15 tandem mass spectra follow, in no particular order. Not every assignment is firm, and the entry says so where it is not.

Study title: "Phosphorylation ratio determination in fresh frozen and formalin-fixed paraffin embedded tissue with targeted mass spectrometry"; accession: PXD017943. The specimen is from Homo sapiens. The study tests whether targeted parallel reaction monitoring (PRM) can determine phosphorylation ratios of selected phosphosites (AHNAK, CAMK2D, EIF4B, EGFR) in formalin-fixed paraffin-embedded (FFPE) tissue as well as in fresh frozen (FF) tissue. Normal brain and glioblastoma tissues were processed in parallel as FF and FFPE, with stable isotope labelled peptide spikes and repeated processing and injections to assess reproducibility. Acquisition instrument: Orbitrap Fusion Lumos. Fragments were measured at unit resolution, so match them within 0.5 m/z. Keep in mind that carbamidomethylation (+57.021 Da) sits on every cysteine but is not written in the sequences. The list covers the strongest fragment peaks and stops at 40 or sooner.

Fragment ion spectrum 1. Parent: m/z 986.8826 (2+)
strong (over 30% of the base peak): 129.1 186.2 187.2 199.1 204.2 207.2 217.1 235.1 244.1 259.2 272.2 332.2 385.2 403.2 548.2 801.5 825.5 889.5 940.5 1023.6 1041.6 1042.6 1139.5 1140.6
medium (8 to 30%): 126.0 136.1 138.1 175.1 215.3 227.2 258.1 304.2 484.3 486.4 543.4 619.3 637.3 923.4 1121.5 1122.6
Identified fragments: 175.1 (y1 +R), 272.2 (y2 +P), 385.2 (y3 +L), 486.4 (y4 +T), 543.4 (y5 +G), 235.1 (b2 +SF), 637.3 (b6), 923.4 (y9-H3PO4), 1139.5 (y11-H3PO4), 217.1 (b2-H2O), 304.2 (b3-H2O), 548.2 (b5-H2O), 207.2 (a2), 619.3 (b6-H2O or y11++)
First choice: SFSEDAVTDS[+79.9663]SGS[+79.9663]GTLPR (confidence 30%); SFSEDAVTDSS[+79.9663]GS[+79.9663]GTLPR (confidence 25%); SFSEDAVTDS[+79.9663]S[+79.9663]GSGTLPR (confidence 25%); SFSEDAVT[+79.9663]DSSGS[+79.9663]GTLPR (confidence 5%)
Same sequence; the site is what is uncertain.

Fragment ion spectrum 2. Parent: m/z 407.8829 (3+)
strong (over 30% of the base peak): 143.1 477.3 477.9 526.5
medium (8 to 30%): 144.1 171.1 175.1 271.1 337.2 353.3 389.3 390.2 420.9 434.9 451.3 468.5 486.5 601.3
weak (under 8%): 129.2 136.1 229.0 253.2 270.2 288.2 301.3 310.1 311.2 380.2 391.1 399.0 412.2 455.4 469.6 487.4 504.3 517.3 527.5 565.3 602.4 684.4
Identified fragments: 175.1 (y1 +R), 288.2 (y2 +I), 389.3 (y3 +T), 504.3 (y4 +D), 601.3 (y5 +P), 301.3 (y5++), 526.5 (y8++ +LRT[+79.9663]), 171.1 (b2 +GI), 270.2 (y2-H2O), 271.1 (y2-NH3), 684.4 (y6-H3PO4), 420.9 (y7-H3PO4++), 477.3 (y8-H3PO4++), 143.1 (a2), 602.4 (y5 13C)
First choice: GILRT[+79.9663]PDTIR (confidence 99%)

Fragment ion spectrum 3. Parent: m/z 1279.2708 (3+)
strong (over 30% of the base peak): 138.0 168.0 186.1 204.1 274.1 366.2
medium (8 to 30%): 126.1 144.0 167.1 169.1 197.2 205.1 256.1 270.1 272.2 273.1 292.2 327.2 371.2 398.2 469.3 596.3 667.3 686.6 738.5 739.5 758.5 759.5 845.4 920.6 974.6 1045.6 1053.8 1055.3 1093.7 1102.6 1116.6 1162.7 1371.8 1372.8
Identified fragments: -
First choice: no peptide assigned

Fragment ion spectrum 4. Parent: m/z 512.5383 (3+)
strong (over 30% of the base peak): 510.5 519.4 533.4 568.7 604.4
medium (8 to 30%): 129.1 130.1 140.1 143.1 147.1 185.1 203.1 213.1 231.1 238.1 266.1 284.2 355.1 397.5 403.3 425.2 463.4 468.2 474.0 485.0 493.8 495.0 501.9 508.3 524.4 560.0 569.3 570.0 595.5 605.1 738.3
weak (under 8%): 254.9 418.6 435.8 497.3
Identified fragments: 147.1 (y1 +K), 284.2 (y2 +H), 508.3 (y4 +SH), 254.9 (y4++), 738.3 (y6 +DD), 435.8 (y11+++), 231.1 (b2 +ET), 129.1 (y1-H2O), 266.1 (y2-H2O), 519.4 (y9-H3PO4++), 604.4 (y11-H3PO4++), 213.1 (b2-H2O), 203.1 (a2), 568.7 (y9++ or y10-H3PO4++)
First choice: ETAVST[+79.9663]EDDSHHK (confidence 45%); ETAVS[+79.9663]TEDDSHHK (confidence 35%); ETAVSTEDDS[+79.9663]HHK (confidence 20%)
Same sequence; the site is what is uncertain.

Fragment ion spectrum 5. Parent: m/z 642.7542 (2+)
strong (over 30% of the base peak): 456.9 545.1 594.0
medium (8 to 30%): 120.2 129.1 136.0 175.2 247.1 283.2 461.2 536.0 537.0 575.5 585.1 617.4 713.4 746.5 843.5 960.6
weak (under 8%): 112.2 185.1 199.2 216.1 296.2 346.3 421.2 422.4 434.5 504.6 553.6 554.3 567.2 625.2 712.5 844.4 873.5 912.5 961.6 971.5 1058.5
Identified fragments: 175.2 (y1 +R), 216.1 (b2 +KS), 575.5 (y5-H3PO4), 971.5 (y8-H3PO4), 1058.5 (y9-H3PO4), 199.2 (b2-NH3), 585.1 (b6-H3PO4 or y4-NH3), 594.0 (parent-H3PO4++), 120.2 (immonium F)
First choice: KSDS[+79.9663]NAS[+79.9663]FLR (confidence 90%); KS[+79.9663]DSNAS[+79.9663]FLR (confidence 10%)
Same sequence; the site is what is uncertain.

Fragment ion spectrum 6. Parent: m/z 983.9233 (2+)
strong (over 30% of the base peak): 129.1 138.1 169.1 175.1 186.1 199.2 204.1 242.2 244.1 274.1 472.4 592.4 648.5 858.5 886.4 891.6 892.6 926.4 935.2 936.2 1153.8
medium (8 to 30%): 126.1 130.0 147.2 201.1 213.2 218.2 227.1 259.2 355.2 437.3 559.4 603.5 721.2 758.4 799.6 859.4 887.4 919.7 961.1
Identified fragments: -
First choice: unidentified

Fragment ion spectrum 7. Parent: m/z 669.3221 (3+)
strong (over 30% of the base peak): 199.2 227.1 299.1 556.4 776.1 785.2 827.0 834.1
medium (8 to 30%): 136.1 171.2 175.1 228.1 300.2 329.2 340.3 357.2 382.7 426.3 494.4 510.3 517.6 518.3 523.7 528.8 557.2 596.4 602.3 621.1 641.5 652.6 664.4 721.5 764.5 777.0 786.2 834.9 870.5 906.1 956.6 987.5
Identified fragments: 175.1 (y1 +R), 517.6 (y4 +VKD), 987.5 (y8), 834.1 (y15++), 556.4 (y15+++), 227.1 (b2 +LL), 340.3 (b3 +L), 494.4 (b5 +PG), 528.8 (y9-H3PO4++), 664.4 (y12-H3PO4++), 199.2 (a2), 621.1 (y11-H3PO4++ or y10++), 785.2 (y14++ or y15-H3PO4++)
First choice: LLLPGSSPSS[+79.9663]PEDEVKDR (confidence 80%); LLLPGSS[+79.9663]PSSPEDEVKDR (confidence 10%); LLLPGSSPS[+79.9663]SPEDEVKDR (confidence 5%)
Same sequence; the site is what is uncertain.

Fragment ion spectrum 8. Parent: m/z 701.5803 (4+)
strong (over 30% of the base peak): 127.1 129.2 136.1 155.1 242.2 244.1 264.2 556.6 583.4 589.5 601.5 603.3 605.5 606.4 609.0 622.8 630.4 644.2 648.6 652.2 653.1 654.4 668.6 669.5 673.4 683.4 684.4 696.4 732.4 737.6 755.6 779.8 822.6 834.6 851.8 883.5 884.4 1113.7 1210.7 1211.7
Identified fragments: -
First choice: unidentified

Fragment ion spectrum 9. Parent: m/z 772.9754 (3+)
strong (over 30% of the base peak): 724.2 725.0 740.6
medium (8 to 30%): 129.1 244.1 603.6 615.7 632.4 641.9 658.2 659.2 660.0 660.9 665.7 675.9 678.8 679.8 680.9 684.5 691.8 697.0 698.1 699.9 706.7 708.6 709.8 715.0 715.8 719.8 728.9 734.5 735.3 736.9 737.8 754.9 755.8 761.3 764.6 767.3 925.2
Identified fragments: -
First choice: unassigned

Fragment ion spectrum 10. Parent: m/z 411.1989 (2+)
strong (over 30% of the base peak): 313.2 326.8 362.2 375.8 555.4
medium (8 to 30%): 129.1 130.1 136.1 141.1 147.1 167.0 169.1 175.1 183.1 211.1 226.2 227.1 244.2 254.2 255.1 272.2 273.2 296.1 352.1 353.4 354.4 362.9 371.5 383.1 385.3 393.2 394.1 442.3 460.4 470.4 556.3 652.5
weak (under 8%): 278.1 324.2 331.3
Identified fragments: 175.1 (y1 +R), 272.2 (y2 +P), 375.8 (y6++), 169.1 (b2 +AP), 442.3 (y4-H3PO4), 555.4 (y5-H3PO4), 278.1 (y5-H3PO4++), 326.8 (y6-H3PO4++), 141.1 (a2), 254.2 (a3 or y2-H2O), 362.2 (parent-H3PO4++), 556.3 (y5-H3PO4 13C)
First choice: APLST[+79.9663]PR (confidence 70%); APLS[+79.9663]TPR (confidence 30%)
Same sequence; the site is what is uncertain.

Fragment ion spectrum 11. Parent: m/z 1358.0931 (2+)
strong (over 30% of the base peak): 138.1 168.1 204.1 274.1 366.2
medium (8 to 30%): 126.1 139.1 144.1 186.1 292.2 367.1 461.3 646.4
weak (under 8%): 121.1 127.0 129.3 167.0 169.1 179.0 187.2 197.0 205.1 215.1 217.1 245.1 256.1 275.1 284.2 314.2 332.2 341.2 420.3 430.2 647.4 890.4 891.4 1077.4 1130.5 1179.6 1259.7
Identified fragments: -
First choice: not identified

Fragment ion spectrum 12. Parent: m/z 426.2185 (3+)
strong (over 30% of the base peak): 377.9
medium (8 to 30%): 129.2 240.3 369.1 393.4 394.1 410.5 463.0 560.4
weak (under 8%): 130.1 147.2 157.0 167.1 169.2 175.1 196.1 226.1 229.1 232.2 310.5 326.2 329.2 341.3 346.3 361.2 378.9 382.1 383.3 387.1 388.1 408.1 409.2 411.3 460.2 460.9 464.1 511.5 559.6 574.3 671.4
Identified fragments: -
First choice: unassigned

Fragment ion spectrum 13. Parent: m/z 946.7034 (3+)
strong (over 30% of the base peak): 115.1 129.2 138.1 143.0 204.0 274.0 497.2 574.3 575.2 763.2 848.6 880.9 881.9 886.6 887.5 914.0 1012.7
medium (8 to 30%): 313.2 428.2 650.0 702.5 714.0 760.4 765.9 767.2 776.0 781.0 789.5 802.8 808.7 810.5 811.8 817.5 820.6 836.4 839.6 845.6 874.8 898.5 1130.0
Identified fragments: -
First choice: no reliable match

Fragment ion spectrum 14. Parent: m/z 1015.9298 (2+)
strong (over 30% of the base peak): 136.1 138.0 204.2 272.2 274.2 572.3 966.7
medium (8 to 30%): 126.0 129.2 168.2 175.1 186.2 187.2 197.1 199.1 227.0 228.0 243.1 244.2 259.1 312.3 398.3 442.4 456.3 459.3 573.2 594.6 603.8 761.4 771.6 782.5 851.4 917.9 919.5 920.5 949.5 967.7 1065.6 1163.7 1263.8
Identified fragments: -
First choice: not identified

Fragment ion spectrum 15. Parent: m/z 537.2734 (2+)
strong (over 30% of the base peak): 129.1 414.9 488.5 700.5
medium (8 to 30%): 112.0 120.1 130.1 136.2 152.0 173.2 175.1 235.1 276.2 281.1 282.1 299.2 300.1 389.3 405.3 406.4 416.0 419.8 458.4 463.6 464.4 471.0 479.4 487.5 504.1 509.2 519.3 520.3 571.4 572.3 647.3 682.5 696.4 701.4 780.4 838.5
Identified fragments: 175.1 (y1 +R), 389.3 (y3 +TL), 276.2 (b2 +FK), 405.3 (b3 +E), 458.4 (y4-H3PO4), 571.4 (y5-H3PO4), 700.5 (y6-H3PO4), 780.4 (y6-H2O), 414.9 (y7-H3PO4++), 488.5 (parent-H3PO4++), 572.3 (y5-H3PO4 13C), 701.4 (y6-H3PO4 13C)
First choice: FKELS[+79.9663]TLR (confidence 90%); FKELST[+79.9663]LR (confidence 5%)
Same sequence; the site is what is uncertain.